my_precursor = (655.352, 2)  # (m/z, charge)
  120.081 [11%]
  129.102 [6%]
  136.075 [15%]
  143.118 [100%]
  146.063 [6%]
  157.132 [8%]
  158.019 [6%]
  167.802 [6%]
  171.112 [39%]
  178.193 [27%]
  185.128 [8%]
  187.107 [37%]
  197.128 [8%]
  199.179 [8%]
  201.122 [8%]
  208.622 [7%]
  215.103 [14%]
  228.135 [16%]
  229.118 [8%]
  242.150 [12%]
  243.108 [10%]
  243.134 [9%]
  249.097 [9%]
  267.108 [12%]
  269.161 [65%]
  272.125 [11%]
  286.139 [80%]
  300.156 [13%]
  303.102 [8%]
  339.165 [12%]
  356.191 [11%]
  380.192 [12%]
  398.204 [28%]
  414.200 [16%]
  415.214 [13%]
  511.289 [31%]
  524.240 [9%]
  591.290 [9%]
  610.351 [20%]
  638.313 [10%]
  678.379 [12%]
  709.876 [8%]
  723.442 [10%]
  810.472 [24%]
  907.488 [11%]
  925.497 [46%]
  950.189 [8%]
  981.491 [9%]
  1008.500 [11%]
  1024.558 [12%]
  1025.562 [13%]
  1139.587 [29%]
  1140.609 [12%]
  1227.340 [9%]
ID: GLDVDSLVIEHI
Est. probability: 0.99
Modifications: none; Elemental formula: C58H96N14O20; Calculated monoisotopic mass: 1308.6925 Da; Bonds covered: 9 of 11; Source protein: Large ribosomal subunit protein uL22 (RPL17, P18621); Residues: 106-117; Organism: Homo sapiens
Marked peaks: 143.118 -> a2, 286.139 -> b3, 269.161 -> y2, 925.497 -> y8, 171.112 -> b2, 187.107 -> internal DV-CO, 511.289 -> y4, 1139.587 -> y10, 398.204 -> y3, 810.472 -> y7, 610.351 -> y5, 215.103 -> internal DV, 1025.562 -> y9 iso1, 1024.558 -> y9, 380.192 -> y3-H2O, 267.108 -> internal EH, 907.488 -> y8-H2O, 723.442 -> y6, 249.097 -> internal EH-H2O, 243.134 -> internal IE, 229.118 -> internal LD, 201.122 -> internal SL

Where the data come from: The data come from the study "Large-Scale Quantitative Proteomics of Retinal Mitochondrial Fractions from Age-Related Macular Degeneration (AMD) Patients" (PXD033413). The material is from Homo sapiens. The sample: material: retinal pigment epithelium, organelle-enriched fraction; clinical group: early AMD (Minnesota Grading System stage 2). Cleaved with trypsin. Measured on Orbitrap Fusion Lumos.